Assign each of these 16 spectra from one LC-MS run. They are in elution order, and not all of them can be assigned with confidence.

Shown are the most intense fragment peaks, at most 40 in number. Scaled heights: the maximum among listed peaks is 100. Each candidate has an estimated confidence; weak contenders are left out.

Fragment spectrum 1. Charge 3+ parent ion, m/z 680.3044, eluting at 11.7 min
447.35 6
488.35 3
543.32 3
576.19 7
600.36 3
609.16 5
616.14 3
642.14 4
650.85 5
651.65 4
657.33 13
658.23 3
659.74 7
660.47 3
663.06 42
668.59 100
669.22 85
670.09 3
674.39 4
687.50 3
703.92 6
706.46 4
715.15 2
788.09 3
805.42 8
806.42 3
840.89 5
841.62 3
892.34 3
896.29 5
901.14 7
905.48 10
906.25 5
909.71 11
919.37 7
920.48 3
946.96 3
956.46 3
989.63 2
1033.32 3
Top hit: QTEFKNEENNTQENEGK
Chance of being right: 0.99
PTMs: none
Precursor error: +1.9 ppm
Share of listed intensity explained: 39%
Fragment matches: 576.19 -> y5, 668.59 -> b11(2+), 805.42 -> y7, 806.42 -> y7 M+1, 840.89 -> y14(2+), 905.48 -> y15(2+), 909.71 -> b15-H2O(2+) or b15-NH3(2+), 919.37 -> y8, 920.48 -> y8 M+1, 1033.32 -> y9

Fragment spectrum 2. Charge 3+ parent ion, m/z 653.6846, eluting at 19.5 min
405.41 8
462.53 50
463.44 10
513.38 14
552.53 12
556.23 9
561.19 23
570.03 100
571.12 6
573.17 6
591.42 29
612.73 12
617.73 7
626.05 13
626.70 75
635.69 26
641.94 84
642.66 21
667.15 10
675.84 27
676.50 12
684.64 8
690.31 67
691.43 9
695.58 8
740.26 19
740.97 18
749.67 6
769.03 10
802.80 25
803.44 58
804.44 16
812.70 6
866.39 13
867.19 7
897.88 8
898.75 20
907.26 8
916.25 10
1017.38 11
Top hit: QVKVDKEDTIIVEGSGNK
Chance of being right: 0.99
PTMs: none
Precursor error: -0.0 ppm
Share of listed intensity explained: 51%
Protein match: Chaperonin GroEL (groL, A0A1F2PEH1)
Fragment matches: 405.41 -> y4 or b7-H2O(2+), 570.03 -> b10-H2O(2+) or b5, 573.17 -> y6-H2O, 591.42 -> y6, 635.69 -> b11(2+), 675.84 -> b12-H2O(2+), 690.31 -> y7, 691.43 -> y7 M+1, 695.58 -> y13(2+), 749.67 -> b13(2+), 769.03 -> b14-H2O(2+), 802.80 -> y15(2+), 803.44 -> y8, 804.44 -> y8 M+1, 866.39 -> y16(2+), 897.88 -> b17-H2O(2+), 907.26 -> b17(2+) or y17-H2O(2+), 916.25 -> y17(2+) or y9, 1017.38 -> y10

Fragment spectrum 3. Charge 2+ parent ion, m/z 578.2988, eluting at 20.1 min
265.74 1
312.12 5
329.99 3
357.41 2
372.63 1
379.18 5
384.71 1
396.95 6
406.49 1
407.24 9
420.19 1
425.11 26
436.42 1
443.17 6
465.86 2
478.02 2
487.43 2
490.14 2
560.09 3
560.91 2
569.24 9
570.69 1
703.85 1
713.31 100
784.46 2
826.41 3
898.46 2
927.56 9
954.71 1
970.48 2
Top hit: EVTIPEDPQK
Chance of being right: 0.99
PTMs: none
Precursor error: +1.0 ppm
Share of listed intensity explained: 78%
Protein match: Fe(3+)-citrate-binding protein YfmC (yfmC_2, A0A136WB60)
Fragment matches: 312.12 -> b3-H2O, 329.99 -> b3, 357.41 -> y6(2+), 425.11 -> b4-H2O, 443.17 -> b4, 487.43 -> y4, 569.24 -> precursor-H2O(2+), 713.31 -> y6, 826.41 -> y7, 927.56 -> y8

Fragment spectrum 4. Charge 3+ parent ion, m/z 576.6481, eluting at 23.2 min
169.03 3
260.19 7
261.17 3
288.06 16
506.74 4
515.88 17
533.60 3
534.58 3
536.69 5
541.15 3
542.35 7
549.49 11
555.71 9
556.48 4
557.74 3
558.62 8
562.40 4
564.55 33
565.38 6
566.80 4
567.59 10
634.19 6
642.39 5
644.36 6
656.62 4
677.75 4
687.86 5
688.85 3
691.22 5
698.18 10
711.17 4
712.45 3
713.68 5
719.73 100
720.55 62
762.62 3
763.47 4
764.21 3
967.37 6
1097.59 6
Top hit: TAAQNIVPTSTGAAAAVGK
Chance of being right: 0.60
Fragment matches: 515.88 -> y12(2+), 533.60 -> b11-H2O(2+), 642.39 -> b14(2+), 644.36 -> y8, 677.75 -> b15(2+), 698.18 -> b7

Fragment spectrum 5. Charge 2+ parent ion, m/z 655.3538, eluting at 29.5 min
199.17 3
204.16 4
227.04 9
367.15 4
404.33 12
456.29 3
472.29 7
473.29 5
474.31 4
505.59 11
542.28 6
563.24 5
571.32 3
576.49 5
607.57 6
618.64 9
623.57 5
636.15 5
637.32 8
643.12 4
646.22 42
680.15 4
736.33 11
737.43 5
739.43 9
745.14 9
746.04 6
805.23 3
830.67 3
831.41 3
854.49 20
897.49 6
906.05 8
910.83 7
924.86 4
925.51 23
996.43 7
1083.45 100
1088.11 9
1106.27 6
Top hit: LISAADYATSIGK
Chance of being right: 0.99
PTMs: none
Precursor error: +0.4 ppm
Share of listed intensity explained: 65%
Protein match: Trifunctional nucleotide phosphoesterase protein YfkN (yfkN, A0A136WB94)
Fragment matches: 199.17 -> a2, 204.16 -> y2, 227.04 -> b2, 367.15 -> b4-H2O, 404.33 -> y4, 456.29 -> b5, 505.59 -> y5, 542.28 -> y11(2+), 571.32 -> b6, 576.49 -> y6, 646.22 -> precursor-H2O(2+), 739.43 -> y7, 854.49 -> y8, 925.51 -> y9, 996.43 -> y10, 1083.45 -> y11

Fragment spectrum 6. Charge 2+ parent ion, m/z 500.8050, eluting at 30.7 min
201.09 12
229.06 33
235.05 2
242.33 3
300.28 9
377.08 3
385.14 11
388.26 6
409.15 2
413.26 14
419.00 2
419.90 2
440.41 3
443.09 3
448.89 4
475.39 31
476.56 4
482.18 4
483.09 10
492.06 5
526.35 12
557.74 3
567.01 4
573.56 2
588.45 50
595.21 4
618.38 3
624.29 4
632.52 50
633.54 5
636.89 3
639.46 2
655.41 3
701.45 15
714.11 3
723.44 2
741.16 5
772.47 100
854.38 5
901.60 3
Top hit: VEAILSQLK
Chance of being right: 0.99
PTMs: none
Precursor error: -1.0 ppm
Share of listed intensity explained: 71%
Protein match: R-phenyllactate dehydratase beta subunit (fldC, A0A136WEH2)
Fragment matches: 201.09 -> a2, 229.06 -> b2, 242.33 -> y2-H2O, 300.28 -> b3, 385.14 -> a4, 388.26 -> y3, 413.26 -> b4, 475.39 -> y4, 476.56 -> y4 M+1, 526.35 -> b5, 588.45 -> y5, 595.21 -> b6-H2O, 701.45 -> y6, 723.44 -> b7-H2O, 772.47 -> y7, 854.38 -> b8, 901.60 -> y8

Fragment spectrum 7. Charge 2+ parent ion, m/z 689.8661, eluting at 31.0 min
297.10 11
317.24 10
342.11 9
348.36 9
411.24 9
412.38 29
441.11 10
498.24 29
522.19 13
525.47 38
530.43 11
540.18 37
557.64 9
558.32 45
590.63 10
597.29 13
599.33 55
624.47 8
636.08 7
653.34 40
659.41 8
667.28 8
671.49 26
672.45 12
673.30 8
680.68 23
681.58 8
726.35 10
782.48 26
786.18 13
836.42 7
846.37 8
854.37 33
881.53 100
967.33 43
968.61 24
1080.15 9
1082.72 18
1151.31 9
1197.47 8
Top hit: unassigned

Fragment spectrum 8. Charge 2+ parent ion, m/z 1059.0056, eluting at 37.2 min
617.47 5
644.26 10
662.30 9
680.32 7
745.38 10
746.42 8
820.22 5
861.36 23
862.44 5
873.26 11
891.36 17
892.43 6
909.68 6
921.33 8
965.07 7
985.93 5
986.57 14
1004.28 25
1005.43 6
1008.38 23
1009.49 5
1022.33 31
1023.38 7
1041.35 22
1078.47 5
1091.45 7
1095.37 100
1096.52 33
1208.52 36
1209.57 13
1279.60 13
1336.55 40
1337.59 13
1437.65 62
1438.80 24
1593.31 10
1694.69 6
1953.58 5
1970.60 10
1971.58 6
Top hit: TSSFTGVTGAISFDENGDAIK
Chance of being right: 0.99
PTMs: none
Precursor error: +0.3 ppm
Share of listed intensity explained: 85%
Protein match: Leucine-, isoleucine-, valine-, threonine-, and alanine-binding protein (braC_1, A0A136WHP6)
Fragment matches: 617.47 -> y6, 662.30 -> b7-H2O, 680.32 -> b7, 820.22 -> b9-H2O, 861.36 -> y8, 862.44 -> y8 M+1, 891.36 -> b10-H2O, 892.43 -> b10-H2O M+1, 921.33 -> y18(2+), 965.07 -> y19(2+), 1004.28 -> b11-H2O, 1005.43 -> b11-H2O M+1, 1008.38 -> y9, 1009.49 -> y9 M+1, 1022.33 -> b11, 1023.38 -> b11 M+1, 1078.47 -> y10-NH3, 1091.45 -> b12-H2O, 1095.37 -> y10, 1096.52 -> y10 M+1, 1208.52 -> y11, 1209.57 -> y11 M+1, 1279.60 -> y12, 1336.55 -> y13, 1337.59 -> y13 M+1, 1437.65 -> y14, 1438.80 -> y14 M+1, 1694.69 -> y17, 1970.60 -> b20, 1971.58 -> b20 M+1

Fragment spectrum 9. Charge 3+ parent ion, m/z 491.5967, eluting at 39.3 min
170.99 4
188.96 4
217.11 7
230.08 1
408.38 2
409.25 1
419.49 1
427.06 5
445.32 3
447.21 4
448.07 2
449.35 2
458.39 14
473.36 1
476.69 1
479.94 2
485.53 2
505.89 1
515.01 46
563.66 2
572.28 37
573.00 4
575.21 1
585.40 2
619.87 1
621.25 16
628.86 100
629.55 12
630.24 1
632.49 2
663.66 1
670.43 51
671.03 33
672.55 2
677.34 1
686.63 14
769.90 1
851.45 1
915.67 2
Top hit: TDLDLPWEKLDK
Chance of being right: 0.99
PTMs: none
Precursor error: +8.4 ppm
Share of listed intensity explained: 58%
Protein match: S-adenosylmethionine synthase (metK, A0A136WBY3)
Fragment matches: 217.11 -> b2, 445.32 -> b4, 449.35 -> y7-H2O(2+), 458.39 -> y7(2+) or y11(3+), 515.01 -> y8(2+), 572.28 -> y9(2+), 628.86 -> y10(2+), 686.63 -> y11(2+), 915.67 -> y7

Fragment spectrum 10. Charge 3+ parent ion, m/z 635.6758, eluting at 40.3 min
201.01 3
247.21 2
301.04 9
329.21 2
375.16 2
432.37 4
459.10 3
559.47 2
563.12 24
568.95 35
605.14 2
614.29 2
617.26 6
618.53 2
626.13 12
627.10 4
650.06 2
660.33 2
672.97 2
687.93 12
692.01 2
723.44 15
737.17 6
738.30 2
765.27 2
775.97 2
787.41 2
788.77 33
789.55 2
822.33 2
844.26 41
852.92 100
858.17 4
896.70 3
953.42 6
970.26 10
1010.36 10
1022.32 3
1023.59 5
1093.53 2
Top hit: TVQMAPLAADYIENLKK
Chance of being right: 0.90
PTMs: none
Precursor error: -1.1 ppm
Share of listed intensity explained: 63%
Protein match: High-affinity zinc uptake system binding-protein ZnuA (znuA, A0A136WEP6)
Fragment matches: 201.01 -> b2, 301.04 -> a3, 329.21 -> b3, 459.10 -> y12(3+), 563.12 -> y15-H2O(3+), 568.95 -> y15(3+), 614.29 -> y5-NH3, 687.93 -> y12(2+), 723.44 -> y13(2+) or b7-H2O, 788.77 -> y14(2+), 852.92 -> y15(2+), 1093.53 -> y9

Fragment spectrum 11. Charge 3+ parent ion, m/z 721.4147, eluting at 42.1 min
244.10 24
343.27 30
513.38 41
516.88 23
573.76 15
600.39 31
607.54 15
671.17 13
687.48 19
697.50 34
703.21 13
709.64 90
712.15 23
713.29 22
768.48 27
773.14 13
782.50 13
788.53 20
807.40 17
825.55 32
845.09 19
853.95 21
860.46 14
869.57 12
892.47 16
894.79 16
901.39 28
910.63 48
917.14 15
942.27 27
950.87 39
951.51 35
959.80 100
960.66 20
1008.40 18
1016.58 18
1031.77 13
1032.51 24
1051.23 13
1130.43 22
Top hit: LNKPQSTFLYTTAALGIVPK
Chance of being right: 0.90
PTMs: none
Precursor error: +3.5 ppm
Share of listed intensity explained: 42%
Fragment matches: 244.10 -> y2, 343.27 -> y3, 513.38 -> y5, 697.50 -> y7, 768.48 -> y8, 782.50 -> y15-H2O(2+), 825.55 -> b15(2+), 845.09 -> b16-H2O(2+), 853.95 -> b16(2+), 869.57 -> y9, 910.63 -> b17(2+), 951.51 -> b18-H2O(2+) or b18-NH3(2+), 959.80 -> b18(2+) or y18-NH3(2+)

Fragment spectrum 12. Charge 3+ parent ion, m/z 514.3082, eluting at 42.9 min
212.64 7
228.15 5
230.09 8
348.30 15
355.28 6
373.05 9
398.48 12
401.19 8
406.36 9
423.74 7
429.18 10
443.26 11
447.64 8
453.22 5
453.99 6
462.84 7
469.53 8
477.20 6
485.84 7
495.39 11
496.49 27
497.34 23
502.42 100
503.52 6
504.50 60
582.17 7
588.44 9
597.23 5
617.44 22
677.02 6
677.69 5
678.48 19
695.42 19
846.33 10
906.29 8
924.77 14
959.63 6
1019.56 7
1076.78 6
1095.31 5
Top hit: QLNILLTQLGVNSK
Chance of being right: 0.99
PTMs: none
Precursor error: +2.8 ppm
Share of listed intensity explained: 39%
Fragment matches: 348.30 -> y3, 423.74 -> y8(2+), 453.99 -> b8-H2O(2+), 462.84 -> b8(2+), 469.53 -> b4, 504.50 -> y5, 588.44 -> b11-H2O(2+), 617.44 -> y6, 678.48 -> b6-NH3, 695.42 -> b6, 846.33 -> y8, 924.77 -> b8, 959.63 -> y9, 1076.78 -> b10-H2O

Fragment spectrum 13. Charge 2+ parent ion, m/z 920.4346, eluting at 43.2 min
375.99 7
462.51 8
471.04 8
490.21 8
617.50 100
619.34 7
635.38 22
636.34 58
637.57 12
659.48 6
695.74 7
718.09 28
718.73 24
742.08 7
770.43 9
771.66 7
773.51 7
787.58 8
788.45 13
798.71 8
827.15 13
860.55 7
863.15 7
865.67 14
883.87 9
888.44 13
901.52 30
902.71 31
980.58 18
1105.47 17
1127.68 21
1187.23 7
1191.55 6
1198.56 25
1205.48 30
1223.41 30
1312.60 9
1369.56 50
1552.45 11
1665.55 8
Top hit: EDLLGNAM[Oxidation]DFTPTMLR
Chance of being right: 0.99
PTMs: oxidation on M8
Precursor error: +0.2 ppm
Share of listed intensity explained: 51%
Protein match: Phosphoserine aminotransferase (serC, A0A136WHW9)
Fragment matches: 471.04 -> b4, 617.50 -> y5, 742.08 -> y13(2+), 798.71 -> y14(2+), 860.55 -> b8, 865.67 -> y7, 980.58 -> y8, 1105.47 -> b10-NH3, 1127.68 -> y9, 1198.56 -> y10, 1205.48 -> b11-H2O, 1223.41 -> b11, 1312.60 -> y11, 1369.56 -> y12, 1552.45 -> b14, 1665.55 -> b15

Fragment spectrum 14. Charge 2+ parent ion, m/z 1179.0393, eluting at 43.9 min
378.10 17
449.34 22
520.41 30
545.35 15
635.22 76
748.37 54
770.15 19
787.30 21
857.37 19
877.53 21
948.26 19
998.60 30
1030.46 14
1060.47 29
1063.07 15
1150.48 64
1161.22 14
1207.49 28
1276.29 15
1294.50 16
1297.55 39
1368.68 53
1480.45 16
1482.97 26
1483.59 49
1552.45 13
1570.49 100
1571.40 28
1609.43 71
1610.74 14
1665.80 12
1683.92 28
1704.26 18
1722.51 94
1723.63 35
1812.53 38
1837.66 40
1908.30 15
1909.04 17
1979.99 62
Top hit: NLFAVELSDAM[Oxidation]SDAEIDAAC[Carbamidomethyl]AK
Chance of being right: 0.99
PTMs: oxidation on M11 and carbamidomethylation on C20
Precursor error: +3.3 ppm
Share of listed intensity explained: 88%
Fragment matches: 378.10 -> y3, 449.34 -> y4, 520.41 -> y5, 545.35 -> b5, 635.22 -> y6, 748.37 -> y7, 770.15 -> b7-NH3, 787.30 -> b7, 857.37 -> b8-NH3, 877.53 -> y8, 948.26 -> y9, 1060.47 -> b10, 1150.48 -> y11, 1207.49 -> b11, 1294.50 -> b12, 1297.55 -> y12, 1368.68 -> y13, 1480.45 -> b14, 1483.59 -> y14, 1552.45 -> y15-H2O, 1570.49 -> y15, 1571.40 -> y15 M+1, 1609.43 -> b15, 1665.80 -> y16-H2O, 1683.92 -> y16, 1722.51 -> b16, 1723.63 -> b16 M+1, 1812.53 -> y17, 1837.66 -> b17, 1909.04 -> b18, 1979.99 -> b19

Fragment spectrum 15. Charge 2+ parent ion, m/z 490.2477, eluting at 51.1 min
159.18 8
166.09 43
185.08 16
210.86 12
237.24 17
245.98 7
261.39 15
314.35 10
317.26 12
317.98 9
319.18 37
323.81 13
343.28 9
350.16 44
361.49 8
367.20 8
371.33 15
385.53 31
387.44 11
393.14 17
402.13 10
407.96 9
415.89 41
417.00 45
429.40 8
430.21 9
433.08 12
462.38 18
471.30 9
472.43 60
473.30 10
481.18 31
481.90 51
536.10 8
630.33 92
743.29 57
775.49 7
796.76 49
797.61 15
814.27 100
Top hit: TDINWIAF
Chance of being right: 0.75
Fragment matches: 159.18 -> imm(W), 166.09 -> y1, 237.24 -> y2, 350.16 -> y3, 481.18 -> precursor-H2O(2+), 536.10 -> y4, 630.33 -> b5, 743.29 -> b6, 814.27 -> b7

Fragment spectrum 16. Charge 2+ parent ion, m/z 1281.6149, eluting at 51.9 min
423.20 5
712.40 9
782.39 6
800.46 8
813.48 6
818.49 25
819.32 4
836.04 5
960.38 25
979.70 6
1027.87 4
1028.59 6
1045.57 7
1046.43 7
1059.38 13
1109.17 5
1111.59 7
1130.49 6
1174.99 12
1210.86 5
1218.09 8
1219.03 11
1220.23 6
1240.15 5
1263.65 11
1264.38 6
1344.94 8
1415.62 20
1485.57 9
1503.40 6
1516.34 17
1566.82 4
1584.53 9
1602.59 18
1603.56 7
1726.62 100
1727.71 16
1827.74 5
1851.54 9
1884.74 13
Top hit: DVNFSDGTPLTAADVVFTYETTAK
Chance of being right: 0.90
PTMs: none
Precursor error: -0.8 ppm
Share of listed intensity explained: 66%
Protein match: ABC transporter substrate-binding protein (FXB42_09930, A0A5D0WKR7)
Fragment matches: 712.40 -> y6, 813.48 -> y7, 836.04 -> b8, 960.38 -> y8, 1046.43 -> b10, 1059.38 -> y9, 1130.49 -> b11-NH3, 1174.99 -> y22(2+), 1415.62 -> y13, 1485.57 -> b15-H2O, 1503.40 -> b15, 1516.34 -> y14, 1584.53 -> b16-H2O, 1602.59 -> b16, 1603.56 -> b16 M+1, 1726.62 -> y16, 1727.71 -> y16 M+1, 1827.74 -> y17, 1884.74 -> y18

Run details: Species listed for the study: Acetobacterium wieringae and Anaerotignum neopropionicum DSM 3847. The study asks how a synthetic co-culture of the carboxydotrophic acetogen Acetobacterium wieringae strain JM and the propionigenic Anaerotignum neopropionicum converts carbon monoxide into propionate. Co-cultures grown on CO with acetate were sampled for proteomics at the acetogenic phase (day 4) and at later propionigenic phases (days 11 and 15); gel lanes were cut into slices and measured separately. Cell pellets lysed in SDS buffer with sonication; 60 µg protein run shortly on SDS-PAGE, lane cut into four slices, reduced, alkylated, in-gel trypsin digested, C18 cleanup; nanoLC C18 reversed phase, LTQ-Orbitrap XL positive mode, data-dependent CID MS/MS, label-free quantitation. Sample details: strain: Acetobacterium wieringae strain JM + Anaerotignum neopropionicum DSM 3847; material: cell pellet; treatment: carbon monoxide with 20 mM acetate; medium: basal medium with 1 mM formate, 0.1 g/L yeast extract, 20 mM acetate, CO/N2/CO2 (50:30:20) headspace; time: day 15; extract: SDS lysate, in-gel trypsin digest; fraction: gel slice 2. The peptides come from proteins digested with trypsin. Fragmentation method: CID. Fragment tolerance: 0.5 m/z.